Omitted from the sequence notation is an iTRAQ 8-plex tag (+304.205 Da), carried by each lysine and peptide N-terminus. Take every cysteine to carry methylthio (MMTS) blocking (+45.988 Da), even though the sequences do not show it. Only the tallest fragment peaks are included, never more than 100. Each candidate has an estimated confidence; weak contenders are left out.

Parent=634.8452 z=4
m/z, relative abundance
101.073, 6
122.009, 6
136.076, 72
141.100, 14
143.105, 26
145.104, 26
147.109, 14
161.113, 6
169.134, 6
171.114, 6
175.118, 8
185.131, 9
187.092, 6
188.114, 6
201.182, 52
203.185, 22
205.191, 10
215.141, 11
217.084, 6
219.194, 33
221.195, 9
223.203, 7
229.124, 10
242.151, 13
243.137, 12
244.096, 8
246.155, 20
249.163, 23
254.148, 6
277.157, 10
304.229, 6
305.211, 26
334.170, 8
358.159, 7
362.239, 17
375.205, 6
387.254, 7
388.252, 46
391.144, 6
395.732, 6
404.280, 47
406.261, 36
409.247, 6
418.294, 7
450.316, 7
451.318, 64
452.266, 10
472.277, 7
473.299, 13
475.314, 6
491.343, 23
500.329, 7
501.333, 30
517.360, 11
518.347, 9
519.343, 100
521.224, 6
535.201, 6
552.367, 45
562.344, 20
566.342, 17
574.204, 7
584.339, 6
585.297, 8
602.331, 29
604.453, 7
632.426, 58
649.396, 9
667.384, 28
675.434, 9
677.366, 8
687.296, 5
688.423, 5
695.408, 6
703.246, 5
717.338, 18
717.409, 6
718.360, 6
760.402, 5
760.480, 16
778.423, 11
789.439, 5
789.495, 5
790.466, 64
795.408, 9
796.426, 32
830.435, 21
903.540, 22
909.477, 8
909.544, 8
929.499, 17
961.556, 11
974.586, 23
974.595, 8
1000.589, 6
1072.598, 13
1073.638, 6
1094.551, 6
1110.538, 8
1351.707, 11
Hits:
- TLLQGSGCLAGIYLEDTK (very strong, 99%)
Calculated monoisotopic mass: 2535.3538 Da | Precursor mass error: -0.8 ppm | Intensity explained: 39% | Precursor neutral mass: 2535.352 Da | Order taken from the database: G5-G7, L9-G11, Y13-L14
Peak labels: 451.318 y1, 552.367 y2, 667.384 y3, 796.426 y4, 1072.598 y6, 406.261 b1, 519.343 b2, 632.426 b3, 760.480 b4, 961.556 b7, 1110.538 b8, 1351.707 b11, 778.423 y4-H2O, 584.339 y7-H2O++, 501.333 b2-H2O, 491.343 a2, 242.151 int. LAG, 358.159 int. LED, 391.144 int. GCLA, 521.224 int. YLED, 136.076 immonium Y, 305.211 cleaved tag

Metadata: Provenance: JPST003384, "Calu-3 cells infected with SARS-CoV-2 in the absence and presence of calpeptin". The sample was prepared from Homo sapiens. Cleavage enzyme: trypsin. Tandem mass spectra were obtained on TripleTOF 5600.